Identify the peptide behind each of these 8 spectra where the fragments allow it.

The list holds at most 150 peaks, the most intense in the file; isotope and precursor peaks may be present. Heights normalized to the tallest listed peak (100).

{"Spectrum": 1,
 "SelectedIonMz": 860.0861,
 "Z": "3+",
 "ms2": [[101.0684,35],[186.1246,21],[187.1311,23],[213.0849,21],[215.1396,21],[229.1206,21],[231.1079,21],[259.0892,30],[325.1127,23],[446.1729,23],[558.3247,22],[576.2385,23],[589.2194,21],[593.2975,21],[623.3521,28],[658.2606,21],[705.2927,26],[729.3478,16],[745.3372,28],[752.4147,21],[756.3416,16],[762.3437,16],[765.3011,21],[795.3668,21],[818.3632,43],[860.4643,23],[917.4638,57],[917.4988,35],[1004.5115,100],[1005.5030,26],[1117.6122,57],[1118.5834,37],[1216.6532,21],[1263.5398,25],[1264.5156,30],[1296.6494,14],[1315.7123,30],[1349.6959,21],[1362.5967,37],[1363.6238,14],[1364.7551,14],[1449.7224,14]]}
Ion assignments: 917.4638 y8, 1004.5115 y9 +S, 1216.6532 y11 +VL, 1315.7123 y12 +V, 215.1396 b2 +TL, 818.3632 b6, 1263.5398 b10, 1362.5967 b11 +V, 729.3478 y6-H2O, 446.1729 internal VGC[Carbamidomethyl]E
Possible identities:
- TLQEWC[Carbamidomethyl]VGC[Carbamidomethyl]EVVLSGIEEQVSR - fairly confident
Modified residues: carbamidomethylation on C6 and carbamidomethylation on C9; Chemical formula: C109H176N30O38S2; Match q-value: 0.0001; Species: Homo sapiens

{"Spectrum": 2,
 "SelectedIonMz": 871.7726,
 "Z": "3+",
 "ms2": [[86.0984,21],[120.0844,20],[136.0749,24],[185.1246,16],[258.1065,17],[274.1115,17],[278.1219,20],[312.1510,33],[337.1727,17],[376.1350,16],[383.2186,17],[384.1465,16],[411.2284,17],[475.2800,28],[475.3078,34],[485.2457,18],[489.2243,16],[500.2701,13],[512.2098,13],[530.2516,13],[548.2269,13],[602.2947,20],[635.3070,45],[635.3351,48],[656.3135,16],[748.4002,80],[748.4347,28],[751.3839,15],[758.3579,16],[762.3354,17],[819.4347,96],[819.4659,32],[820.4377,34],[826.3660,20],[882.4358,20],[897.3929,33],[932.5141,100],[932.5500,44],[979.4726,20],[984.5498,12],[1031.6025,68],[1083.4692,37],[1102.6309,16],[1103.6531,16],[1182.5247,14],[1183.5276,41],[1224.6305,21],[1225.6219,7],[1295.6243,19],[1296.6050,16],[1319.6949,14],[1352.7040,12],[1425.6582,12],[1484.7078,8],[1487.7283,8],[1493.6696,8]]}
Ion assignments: 475.2800 y4, 635.3070 y5 +C[Carbamidomethyl], 748.4002 y6 +L, 819.4347 y7 +A, 932.5141 y8 +L, 1031.6025 y9 +V, 1102.6309 y10 +A, 512.2098 b5, 1182.5247 b12, 1493.6696 b15-H2O, 258.1065 internal AGE, 86.0984 immonium L/I, 136.0749 immonium Y, 820.4377 y7 isotope
Possible identities:
- GGYFSGEQAGEVLESAVLALC[Carbamidomethyl]SQLK - fairly confident
Modified residues: carbamidomethylation on C21; Chemical formula: C114H181N29O39S; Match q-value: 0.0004; Species: Homo sapiens

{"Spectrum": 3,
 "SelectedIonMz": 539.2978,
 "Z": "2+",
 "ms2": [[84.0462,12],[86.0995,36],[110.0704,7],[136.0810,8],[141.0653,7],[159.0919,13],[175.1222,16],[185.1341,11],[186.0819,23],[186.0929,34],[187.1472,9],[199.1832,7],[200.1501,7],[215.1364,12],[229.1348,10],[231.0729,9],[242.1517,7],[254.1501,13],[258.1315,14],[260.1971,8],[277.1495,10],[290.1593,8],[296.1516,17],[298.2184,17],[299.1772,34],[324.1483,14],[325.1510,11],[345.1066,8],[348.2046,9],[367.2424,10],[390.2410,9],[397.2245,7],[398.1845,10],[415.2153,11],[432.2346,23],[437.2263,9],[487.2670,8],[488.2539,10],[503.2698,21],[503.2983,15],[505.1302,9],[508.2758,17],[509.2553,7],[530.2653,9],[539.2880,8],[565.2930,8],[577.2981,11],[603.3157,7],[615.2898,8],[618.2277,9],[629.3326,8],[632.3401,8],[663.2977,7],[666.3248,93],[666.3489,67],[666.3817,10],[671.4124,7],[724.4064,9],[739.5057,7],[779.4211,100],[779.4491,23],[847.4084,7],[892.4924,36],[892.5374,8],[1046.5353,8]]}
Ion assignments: 175.1222 y1 +R, 432.2346 y3 +WA, 503.2698 y4 +A, 666.3248 y5 +Y, 779.4211 y6 +L, 892.4924 y7 +I, 299.1772 b3 +ANI, 415.2153 y3-NH3, 629.3326 b6-NH3, 390.2410 internal ILY, 159.0919 immonium W
Possible identities:
- ANILYAWAR - confident
Modified residues: none; Chemical formula: C51H76N14O12; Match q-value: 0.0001; Species: Homo sapiens

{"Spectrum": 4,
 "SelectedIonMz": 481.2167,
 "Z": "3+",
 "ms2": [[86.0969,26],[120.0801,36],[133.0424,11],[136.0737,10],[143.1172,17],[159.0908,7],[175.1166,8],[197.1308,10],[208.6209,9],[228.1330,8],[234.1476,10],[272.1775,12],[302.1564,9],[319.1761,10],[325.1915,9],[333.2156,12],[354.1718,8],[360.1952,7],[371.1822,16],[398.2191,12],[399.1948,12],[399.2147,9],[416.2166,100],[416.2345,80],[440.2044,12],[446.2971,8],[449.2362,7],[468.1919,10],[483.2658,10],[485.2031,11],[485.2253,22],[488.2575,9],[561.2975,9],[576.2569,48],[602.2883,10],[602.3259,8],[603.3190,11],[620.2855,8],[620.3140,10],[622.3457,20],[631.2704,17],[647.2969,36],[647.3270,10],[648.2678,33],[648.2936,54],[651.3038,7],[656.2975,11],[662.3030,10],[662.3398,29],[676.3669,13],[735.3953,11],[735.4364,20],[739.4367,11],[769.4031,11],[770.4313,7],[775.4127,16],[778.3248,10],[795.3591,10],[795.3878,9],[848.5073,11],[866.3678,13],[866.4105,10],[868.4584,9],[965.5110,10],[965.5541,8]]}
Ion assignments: 175.1166 y1 +R, 319.1761 y3 +SG, 416.2345 y4 +P, 208.6209 y4++, 576.2569 y5 +C[Carbamidomethyl], 647.2969 y6 +A, 371.1822 b3 +C[Carbamidomethyl]PL, 485.2253 b4 +N, 648.2936 b5 +Y, 795.3591 b6 +F, 866.4105 b7 +A, 398.2191 y4-H2O, 399.1948 y4-NH3, 468.1919 b4-NH3, 631.2704 b5-NH3, 778.3248 b6-NH3, 133.0424 a1, 325.1915 internal PLN, 488.2575 internal PLNY, 86.0969 immonium L/I, 120.0801 immonium F, 136.0737 immonium Y
Possible identities:
- C[Carbamidomethyl]PLNYFAC[Carbamidomethyl]PSGR - confident
Modified residues: carbamidomethylation on C1 and carbamidomethylation on C8; Chemical formula: C62H92N18O18S2; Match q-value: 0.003; Species: Homo sapiens

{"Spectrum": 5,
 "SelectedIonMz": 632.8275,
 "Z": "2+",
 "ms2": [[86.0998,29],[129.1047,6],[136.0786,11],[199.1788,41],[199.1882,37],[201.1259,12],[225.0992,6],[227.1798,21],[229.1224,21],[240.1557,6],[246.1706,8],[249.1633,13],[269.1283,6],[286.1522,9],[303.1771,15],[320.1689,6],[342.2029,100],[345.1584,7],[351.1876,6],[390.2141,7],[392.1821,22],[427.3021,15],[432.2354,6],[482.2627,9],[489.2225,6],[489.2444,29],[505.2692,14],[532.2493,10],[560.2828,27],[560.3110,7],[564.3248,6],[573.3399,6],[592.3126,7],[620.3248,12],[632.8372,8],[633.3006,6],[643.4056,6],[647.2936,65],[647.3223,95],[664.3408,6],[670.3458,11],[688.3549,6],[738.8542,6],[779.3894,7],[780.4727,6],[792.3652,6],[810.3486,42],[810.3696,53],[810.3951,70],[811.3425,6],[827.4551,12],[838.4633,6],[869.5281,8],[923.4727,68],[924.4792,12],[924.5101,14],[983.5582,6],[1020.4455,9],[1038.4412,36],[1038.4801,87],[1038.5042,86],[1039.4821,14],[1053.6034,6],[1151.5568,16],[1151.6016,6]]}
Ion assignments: 303.1771 y2 +QR, 489.2444 y4 +GE, 560.2828 y5 +A, 647.3223 y6 +S, 810.3696 y7 +Y, 923.4727 y8 +L, 1038.4801 y9 +D, 1151.5568 y10 +L, 227.1798 b2 +LL, 342.2029 b3 +D, 286.1522 y2-NH3, 792.3652 y7-H2O, 199.1788 a2, 632.8372 precursor++, 392.1821 internal DLY, 505.2692 internal LDLY, 136.0786 immonium Y, 924.4792 y8 isotope, 1039.4821 y9 isotope
Possible identities:
- LLDLYSAGEQR - confident
Modified residues: none; Chemical formula: C55H89N15O19; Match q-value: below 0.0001; Species: Homo sapiens

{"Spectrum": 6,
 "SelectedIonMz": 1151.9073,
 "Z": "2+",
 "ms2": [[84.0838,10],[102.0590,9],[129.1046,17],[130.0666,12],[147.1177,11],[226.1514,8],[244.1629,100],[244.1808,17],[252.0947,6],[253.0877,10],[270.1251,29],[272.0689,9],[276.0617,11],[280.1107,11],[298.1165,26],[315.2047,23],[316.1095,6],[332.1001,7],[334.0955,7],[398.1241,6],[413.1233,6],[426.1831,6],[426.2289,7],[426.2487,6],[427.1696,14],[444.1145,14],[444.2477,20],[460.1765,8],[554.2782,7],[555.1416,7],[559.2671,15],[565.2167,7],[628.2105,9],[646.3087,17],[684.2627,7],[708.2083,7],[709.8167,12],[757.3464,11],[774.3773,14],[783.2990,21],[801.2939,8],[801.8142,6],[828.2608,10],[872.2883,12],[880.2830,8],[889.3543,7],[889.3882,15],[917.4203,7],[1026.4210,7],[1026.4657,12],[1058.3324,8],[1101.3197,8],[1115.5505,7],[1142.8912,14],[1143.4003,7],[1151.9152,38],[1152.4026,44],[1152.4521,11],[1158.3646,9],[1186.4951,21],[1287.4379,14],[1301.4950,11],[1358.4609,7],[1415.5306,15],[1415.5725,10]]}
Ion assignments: 244.1629 y2 +PK, 315.2047 y3 +A, 444.2477 y4 +E, 559.2671 y5 +D, 646.3087 y6 +S, 774.3773 y7 +Q, 889.3882 y8 +D, 1026.4657 y9 +H, 1186.4951 y10 +C[Carbamidomethyl], 1301.4950 y11 +D, 1415.5306 y12 +N, 298.1165 b2 +[Gln->pyro-Glu]-QW, 427.1696 b3 +E, 129.1046 y1-H2O, 426.2289 y4-H2O, 757.3464 y7-NH3, 280.1107 b2-H2O, 270.1251 a2, 1142.8912 precursor-H2O++, 1151.9152 precursor++, 413.1233 internal DC[Carbamidomethyl]H, 1143.4003 precursor-H2O++ isotope
Possible identities:
- [Gln->pyro-Glu]-QWEC[Carbamidomethyl]DGENDC[Carbamidomethyl]HDQSDEAPK - confident
Modified residues: cyclisation to pyroglutamate on the N-terminus, carbamidomethylation on C4 and carbamidomethylation on C10; Chemical formula: C91H127N27O40S2; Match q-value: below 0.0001; Species: Homo sapiens

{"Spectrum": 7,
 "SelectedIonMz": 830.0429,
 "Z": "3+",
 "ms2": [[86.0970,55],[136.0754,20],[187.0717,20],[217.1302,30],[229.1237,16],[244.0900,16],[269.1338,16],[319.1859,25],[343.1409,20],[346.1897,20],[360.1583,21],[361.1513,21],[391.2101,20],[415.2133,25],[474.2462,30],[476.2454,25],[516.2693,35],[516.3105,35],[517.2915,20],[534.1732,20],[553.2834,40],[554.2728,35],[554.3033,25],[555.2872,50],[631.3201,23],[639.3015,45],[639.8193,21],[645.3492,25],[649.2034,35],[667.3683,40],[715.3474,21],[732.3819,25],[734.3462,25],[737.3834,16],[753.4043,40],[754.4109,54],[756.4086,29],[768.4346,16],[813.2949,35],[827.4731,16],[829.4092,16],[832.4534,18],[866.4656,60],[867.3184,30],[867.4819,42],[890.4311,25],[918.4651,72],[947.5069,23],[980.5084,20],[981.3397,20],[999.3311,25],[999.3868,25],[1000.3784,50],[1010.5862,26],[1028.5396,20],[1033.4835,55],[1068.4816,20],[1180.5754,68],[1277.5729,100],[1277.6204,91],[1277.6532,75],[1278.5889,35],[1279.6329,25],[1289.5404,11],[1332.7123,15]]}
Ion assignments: 516.3105 y4, 645.3492 y5 +E, 918.4651 y7 +SW, 1033.4835 y8 +D, 1180.5754 y9 +F, 1277.6204 y10 +P, 639.3015 y10++, 813.2949 b6, 534.1732 b4-NH3, 649.2034 b5-NH3, 867.3184 b7-NH3, 981.3397 b8-H2O, 360.1583 internal PFD, 86.0970 immonium L/I
Possible identities:
- QC[Carbamidomethyl]FDDFADLVPFDSWEPLMR - fairly confident
Modified residues: carbamidomethylation on C2; Chemical formula: C113H158N26O34S2; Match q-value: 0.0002; Species: Homo sapiens

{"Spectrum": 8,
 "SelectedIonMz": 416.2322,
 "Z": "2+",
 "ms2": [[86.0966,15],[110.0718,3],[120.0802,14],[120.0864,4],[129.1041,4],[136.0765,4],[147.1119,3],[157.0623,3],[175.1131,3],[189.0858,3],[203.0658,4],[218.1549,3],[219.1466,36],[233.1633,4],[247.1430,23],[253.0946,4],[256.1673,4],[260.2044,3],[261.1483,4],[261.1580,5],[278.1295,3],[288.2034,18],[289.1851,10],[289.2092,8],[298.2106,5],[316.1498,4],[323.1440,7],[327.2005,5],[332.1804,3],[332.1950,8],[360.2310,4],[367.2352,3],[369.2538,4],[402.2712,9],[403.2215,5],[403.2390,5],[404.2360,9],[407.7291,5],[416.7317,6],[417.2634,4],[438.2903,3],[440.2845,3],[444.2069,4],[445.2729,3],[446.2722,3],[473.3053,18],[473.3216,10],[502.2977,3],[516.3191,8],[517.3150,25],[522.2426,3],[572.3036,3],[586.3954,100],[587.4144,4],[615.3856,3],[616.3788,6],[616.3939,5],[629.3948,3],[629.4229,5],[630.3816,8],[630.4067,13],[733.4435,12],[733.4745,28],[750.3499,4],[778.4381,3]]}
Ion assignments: 288.2034 y2 +LR, 403.2215 y3 +D, 516.3191 y4 +L, 629.3948 y5 +I, 203.0658 b2 +SD, 316.1498 b3 +I, 86.0966 immonium L/I
Possible identities:
- SDILDLR - tentative

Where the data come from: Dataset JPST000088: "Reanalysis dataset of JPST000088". In terms of species, the sample is from Homo sapiens. The proteins underwent trypsin digestion. Acquired on TripleTOF 5600.